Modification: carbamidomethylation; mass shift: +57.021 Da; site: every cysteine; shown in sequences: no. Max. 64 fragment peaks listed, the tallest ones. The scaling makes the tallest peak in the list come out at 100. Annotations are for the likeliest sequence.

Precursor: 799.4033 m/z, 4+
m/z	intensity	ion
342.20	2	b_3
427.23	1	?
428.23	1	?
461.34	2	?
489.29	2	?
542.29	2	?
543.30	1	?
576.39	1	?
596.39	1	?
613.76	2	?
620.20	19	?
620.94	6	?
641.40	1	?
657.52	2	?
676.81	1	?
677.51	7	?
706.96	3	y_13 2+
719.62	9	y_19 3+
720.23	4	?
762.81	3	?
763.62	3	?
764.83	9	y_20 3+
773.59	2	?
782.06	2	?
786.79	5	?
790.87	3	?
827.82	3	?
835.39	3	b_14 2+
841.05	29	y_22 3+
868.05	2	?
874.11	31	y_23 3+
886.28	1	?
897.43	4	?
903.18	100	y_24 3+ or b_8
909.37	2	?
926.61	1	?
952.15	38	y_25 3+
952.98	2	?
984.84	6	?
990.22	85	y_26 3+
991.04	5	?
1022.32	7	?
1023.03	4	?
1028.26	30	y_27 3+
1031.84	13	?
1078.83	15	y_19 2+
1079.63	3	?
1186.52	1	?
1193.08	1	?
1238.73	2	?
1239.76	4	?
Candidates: {"INNFSVDLK[Label:13C(6)15N(2)]PNQYQIVSYHNDTPGMVGK[Label:13C(6)15N(2)]": "99%"}
Mods: a heavy SILAC label on K9 and a heavy SILAC label on K28
Chemical formula: C129[13C]12H216N34[15N]4O44S
Monoisotopic mass: 3193.5837 Da
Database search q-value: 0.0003

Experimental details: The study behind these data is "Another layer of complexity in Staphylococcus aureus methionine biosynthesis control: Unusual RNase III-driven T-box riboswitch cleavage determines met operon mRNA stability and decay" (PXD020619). Material from Staphylococcus aureus subsp. aureus str. Newman was analysed. The peptides come from proteins digested with trypsin. The fragment scans are low resolution (about ±0.5 m/z).